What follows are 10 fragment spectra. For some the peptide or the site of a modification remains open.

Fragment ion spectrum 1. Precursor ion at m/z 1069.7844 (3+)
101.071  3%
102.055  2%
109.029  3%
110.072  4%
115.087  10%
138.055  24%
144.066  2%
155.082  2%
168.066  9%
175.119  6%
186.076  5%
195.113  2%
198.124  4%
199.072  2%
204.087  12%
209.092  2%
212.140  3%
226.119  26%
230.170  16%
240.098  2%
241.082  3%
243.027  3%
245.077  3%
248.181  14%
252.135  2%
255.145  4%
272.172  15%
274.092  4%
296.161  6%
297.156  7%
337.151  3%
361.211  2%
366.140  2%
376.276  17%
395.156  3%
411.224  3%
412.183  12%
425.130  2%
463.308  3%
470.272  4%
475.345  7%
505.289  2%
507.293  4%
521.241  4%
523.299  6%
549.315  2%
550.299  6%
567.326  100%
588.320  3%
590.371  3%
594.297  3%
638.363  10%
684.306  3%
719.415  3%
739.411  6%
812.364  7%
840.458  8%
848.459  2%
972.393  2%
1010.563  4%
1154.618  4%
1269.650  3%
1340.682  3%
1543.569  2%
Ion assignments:
  175.119 y1 +R
  272.172 y2 +P
  470.272 y4 +PT
  567.326 y5 +P
  638.363 y6 +A
  739.411 y7 +T
  840.458 y8 +T
  1010.563 y10 +GL
  1154.618 y12 +GS
  1269.650 y13 +D
  1340.682 y14 +A
  361.211 b1 +[TMT6plex]-M
  521.241 b2 +C[Carbamidomethyl]
  684.306 b3 +Y
  812.364 b4 +Q
  972.393 b5 +C[Carbamidomethyl]
  255.145 y2-NH3
  550.299 y5-NH3
  1543.569 b10-H3PO4
  195.113 int PP
  198.124 int PQ-CO
  226.119 int PQ
  245.077 int ED
  296.161 int PPT
  297.156 int PQA
  412.183 int PQAD
  101.071 Q immonium
  102.055 E immonium
  230.170 intact tag
Peptide candidates: {"[TMT6plex]-MC[Carbamidomethyl]YQC[Carbamidomethyl]ES[Phospho]EDEPQADGSGLTTAPPTPR as its M+1 isotope": 0.98}
Monoisotopic mass: 3205.3242 Da
Share of listed intensity explained: 61%
Backbone bonds with an ion: 16 of 25
From protein: Vezatin (VEZT, Q9HBM0)

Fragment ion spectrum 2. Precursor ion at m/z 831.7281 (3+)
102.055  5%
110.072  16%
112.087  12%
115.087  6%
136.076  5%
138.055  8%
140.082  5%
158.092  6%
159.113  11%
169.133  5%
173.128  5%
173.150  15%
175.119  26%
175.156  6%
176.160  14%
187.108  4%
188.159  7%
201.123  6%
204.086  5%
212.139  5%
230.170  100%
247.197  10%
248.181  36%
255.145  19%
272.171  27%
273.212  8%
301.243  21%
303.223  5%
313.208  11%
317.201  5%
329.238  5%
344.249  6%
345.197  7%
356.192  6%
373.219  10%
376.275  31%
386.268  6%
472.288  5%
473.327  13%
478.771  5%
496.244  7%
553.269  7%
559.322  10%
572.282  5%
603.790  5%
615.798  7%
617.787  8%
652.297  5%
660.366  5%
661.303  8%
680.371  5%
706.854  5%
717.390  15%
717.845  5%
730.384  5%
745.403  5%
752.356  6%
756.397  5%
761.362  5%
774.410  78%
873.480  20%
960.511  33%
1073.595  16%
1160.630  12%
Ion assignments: none
Peptide candidates: no reliable match

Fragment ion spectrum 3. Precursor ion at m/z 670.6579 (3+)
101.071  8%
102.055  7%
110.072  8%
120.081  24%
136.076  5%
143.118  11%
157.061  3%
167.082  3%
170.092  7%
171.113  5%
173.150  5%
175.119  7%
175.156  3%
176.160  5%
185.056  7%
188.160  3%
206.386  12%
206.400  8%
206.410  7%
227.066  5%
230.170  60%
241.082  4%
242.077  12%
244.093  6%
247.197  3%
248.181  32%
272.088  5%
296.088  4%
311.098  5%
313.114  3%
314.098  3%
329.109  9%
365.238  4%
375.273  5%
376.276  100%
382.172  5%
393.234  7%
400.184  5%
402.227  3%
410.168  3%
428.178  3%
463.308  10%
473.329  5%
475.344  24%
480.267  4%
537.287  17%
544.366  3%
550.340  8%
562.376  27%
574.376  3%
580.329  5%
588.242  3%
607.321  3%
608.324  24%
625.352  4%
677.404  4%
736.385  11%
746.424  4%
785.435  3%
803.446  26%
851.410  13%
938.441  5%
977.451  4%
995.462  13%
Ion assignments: none
Peptide candidates: not identified

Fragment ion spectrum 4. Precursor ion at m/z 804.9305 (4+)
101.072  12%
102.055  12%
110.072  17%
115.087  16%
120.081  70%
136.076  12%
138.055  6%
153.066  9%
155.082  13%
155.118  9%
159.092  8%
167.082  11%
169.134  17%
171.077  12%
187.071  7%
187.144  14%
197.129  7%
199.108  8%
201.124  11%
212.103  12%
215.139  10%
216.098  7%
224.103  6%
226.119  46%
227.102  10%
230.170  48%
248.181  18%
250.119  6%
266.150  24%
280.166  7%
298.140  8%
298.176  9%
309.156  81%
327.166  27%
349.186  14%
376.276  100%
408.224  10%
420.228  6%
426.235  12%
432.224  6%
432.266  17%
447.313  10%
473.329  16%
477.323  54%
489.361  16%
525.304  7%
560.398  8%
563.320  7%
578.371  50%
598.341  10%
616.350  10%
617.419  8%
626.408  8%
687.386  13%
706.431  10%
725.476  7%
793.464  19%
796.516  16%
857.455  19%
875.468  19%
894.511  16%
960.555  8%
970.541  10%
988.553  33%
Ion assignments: none
Peptide candidates: no peptide assigned

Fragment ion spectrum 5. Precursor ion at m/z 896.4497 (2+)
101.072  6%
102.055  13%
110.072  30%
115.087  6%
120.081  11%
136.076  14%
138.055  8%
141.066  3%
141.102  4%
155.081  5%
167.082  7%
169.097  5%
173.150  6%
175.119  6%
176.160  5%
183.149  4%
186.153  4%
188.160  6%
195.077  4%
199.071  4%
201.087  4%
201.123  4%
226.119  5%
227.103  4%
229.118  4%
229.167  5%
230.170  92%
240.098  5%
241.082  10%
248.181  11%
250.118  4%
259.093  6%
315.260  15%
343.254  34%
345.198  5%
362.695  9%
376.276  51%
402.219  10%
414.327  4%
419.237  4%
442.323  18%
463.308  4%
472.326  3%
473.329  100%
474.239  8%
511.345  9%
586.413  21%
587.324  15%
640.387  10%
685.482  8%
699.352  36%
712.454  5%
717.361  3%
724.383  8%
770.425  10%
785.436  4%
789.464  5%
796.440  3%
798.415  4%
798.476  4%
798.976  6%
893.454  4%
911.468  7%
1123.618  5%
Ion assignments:
  376.276 y1 +K[TMT6plex]
  473.329 y2 +P
  586.413 y3 +L
  685.482 y4 +V
  343.254 b1 +[TMT6plex]-L
  442.323 b2 +V
  511.345 b3-H3PO4
  640.387 b4-H3PO4
  315.260 a1
  414.327 a2
  102.055 E immonium
  230.170 intact tag
Peptide candidates: {"[TMT6plex]-LVS[Phospho]ESS[Phospho]DVLPK[TMT6plex]": 0.50, "[TMT6plex]-LVS[Phospho]ES[Phospho]SDVLPK[TMT6plex]": 0.45}
Localization is not certain.
From protein: Keratin, type II cytoskeletal 8 (KRT8, P05787)

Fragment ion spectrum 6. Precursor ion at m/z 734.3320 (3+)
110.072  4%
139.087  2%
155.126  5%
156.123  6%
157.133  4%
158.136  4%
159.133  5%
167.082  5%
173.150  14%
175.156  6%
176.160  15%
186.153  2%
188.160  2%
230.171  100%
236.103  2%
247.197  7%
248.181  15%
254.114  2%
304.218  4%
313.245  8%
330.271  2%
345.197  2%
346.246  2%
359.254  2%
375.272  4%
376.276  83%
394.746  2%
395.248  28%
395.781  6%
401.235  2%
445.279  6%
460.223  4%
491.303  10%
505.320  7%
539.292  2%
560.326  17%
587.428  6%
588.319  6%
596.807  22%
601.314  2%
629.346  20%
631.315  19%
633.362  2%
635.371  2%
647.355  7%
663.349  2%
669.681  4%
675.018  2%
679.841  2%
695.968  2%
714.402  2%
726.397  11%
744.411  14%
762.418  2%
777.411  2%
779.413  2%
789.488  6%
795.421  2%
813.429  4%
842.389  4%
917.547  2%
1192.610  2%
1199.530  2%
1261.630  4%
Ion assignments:
  376.276 y1 +K[TMT6plex]
  491.303 y2 +D
  842.389 y5 +PSS[Phospho]
  587.428 b1 +[TMT6plex]-K[TMT6plex]
  789.488 b3 +SD
  395.248 b3²⁺
  917.547 b5 +GA
  539.292 b6²⁺ +C[Carbamidomethyl]
  1192.610 b7 +D
  596.807 b7²⁺
  359.254 y1-NH3
  560.326 y3-H3PO4
  647.355 y4-H3PO4
  744.411 y5-H3PO4
  1261.630 b8-H3PO4
  631.315 b8-H3PO4²⁺
  679.841 b9-H3PO4²⁺
  230.171 intact tag
Peptide candidates: {"[TMT6plex]-K[TMT6plex]SDGAC[Carbamidomethyl]DS[Phospho]PSS[Phospho]DK[TMT6plex]": 0.85, "[TMT6plex]-K[TMT6plex]SDGAC[Carbamidomethyl]DS[Phospho]PS[Phospho]SDK[TMT6plex]": 0.10}
Localization is not certain.
Monoisotopic mass: 2199.9729 Da
Share of listed intensity explained: 60%
Backbone bonds with an ion: 8 of 12
From protein: Tyrosine-protein kinase BAZ1B (BAZ1B, Q9UIG0)

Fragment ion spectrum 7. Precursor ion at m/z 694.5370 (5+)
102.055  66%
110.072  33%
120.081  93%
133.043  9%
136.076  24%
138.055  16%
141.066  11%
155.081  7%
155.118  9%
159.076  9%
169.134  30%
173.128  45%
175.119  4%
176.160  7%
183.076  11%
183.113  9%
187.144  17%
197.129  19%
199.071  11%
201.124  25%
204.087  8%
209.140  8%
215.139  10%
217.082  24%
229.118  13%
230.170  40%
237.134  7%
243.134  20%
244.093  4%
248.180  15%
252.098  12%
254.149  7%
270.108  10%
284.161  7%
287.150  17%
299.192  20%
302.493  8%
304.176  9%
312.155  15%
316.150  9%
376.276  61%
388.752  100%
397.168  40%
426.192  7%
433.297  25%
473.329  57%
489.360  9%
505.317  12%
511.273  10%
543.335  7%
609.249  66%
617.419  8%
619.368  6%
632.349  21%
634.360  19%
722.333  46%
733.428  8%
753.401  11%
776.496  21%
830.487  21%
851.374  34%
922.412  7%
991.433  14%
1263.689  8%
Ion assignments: none
Peptide candidates: no reliable match

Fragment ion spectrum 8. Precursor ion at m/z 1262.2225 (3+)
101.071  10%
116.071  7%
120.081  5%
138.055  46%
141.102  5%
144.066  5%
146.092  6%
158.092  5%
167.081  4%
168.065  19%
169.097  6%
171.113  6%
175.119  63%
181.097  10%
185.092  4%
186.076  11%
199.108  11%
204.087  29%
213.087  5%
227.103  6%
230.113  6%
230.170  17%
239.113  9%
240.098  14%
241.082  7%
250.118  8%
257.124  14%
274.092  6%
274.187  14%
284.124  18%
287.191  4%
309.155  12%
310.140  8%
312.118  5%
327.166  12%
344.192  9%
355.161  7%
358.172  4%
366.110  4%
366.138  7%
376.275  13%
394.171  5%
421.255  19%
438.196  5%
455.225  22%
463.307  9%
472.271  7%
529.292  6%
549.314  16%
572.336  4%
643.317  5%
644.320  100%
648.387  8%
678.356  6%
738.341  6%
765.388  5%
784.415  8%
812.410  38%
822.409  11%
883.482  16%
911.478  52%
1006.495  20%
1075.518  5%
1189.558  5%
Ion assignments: none
Peptide candidates: no reliable match

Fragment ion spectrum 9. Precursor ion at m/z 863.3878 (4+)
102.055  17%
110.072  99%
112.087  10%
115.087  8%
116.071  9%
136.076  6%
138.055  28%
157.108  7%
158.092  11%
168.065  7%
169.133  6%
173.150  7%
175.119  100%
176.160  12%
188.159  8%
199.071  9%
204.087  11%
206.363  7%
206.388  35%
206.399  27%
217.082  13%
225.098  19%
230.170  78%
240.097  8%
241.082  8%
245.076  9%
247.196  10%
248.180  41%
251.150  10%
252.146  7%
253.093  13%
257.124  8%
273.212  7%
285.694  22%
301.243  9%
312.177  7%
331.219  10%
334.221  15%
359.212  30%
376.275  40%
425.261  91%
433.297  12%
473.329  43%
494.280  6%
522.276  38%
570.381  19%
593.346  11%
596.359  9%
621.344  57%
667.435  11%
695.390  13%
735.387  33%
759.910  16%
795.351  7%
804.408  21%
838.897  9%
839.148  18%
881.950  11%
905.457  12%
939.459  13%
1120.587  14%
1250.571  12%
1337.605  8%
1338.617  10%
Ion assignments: none
Peptide candidates: no reliable match

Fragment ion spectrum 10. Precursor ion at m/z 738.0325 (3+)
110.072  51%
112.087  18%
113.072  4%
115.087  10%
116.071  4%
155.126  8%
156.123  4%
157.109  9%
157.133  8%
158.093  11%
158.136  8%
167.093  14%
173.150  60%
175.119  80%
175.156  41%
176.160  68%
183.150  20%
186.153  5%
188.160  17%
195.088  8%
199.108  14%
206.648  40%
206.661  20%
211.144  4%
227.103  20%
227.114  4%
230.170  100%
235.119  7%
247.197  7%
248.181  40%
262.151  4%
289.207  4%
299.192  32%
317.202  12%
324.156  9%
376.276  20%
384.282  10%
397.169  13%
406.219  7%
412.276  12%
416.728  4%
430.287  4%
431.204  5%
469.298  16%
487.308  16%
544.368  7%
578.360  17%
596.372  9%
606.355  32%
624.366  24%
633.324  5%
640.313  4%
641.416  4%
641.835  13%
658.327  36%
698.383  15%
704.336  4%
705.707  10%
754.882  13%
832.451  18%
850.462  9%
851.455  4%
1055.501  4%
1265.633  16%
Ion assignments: none
Peptide candidates: no peptide assigned

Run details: The origin of the sample is Homo sapiens. The study examines how estrogen signaling in breast cancer cells acts upstream and downstream of mTORC1 by comparing phosphoproteomes of cells treated with estrogen alone or with estrogen plus the mTOR inhibitor rapamycin. The samples were TMT-labelled and pooled, and each run holds all conditions mixed. The instrument used was Q Exactive.